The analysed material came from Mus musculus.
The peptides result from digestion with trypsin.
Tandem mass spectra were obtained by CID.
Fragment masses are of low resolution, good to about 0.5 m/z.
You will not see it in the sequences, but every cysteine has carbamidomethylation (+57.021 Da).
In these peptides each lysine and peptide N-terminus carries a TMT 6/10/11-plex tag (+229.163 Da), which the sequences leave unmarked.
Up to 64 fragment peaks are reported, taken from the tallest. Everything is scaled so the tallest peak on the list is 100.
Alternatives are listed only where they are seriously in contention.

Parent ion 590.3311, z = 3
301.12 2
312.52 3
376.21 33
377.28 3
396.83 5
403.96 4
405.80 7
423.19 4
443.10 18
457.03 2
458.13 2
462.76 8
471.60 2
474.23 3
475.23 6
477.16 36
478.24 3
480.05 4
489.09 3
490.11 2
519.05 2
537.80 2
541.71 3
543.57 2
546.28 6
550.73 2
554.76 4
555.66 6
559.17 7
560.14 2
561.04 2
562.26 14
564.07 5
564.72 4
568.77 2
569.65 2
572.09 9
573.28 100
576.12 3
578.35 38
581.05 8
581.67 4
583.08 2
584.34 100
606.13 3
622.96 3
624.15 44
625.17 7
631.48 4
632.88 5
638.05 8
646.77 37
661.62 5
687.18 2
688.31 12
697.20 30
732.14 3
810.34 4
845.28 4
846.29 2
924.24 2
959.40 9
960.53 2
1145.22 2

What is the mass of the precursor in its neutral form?
Mass (neutral) 1767.971 Da, computed as (m/z − 1.00728) × 3.

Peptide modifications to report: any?
Modifications to report: none.

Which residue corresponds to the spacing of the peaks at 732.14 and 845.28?
The residue mass of leucine or isoleucine (L/I) is 113.08, which matches the gap of 113.14.

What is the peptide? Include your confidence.
#1 SPFGNLNWFTK (prob. 99%)

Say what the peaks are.
y1 376.21 | y1 iso1 377.28 | b6(2+) 423.19 | y5(2+) 462.76 | y2 477.16 | y2 iso1 478.24 | b8(2+) 573.28 | y7(2+) 576.12 | precursor-H2O(3+) 584.34 | y3 624.15 | y3 iso1 625.17 | b9-H2O(2+) 638.05 | b9(2+) 646.77 | b10-H2O(2+) 688.31 | b10(2+) 697.20 | b5 732.14 | y4 810.34 | b6 845.28 | b6 iso1 846.29 | b7 959.40 | b7 iso1 960.53

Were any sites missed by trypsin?
No.

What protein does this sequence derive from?
Anoctamin-6 (Ano6, Q6P9J9), residues 157 to 167.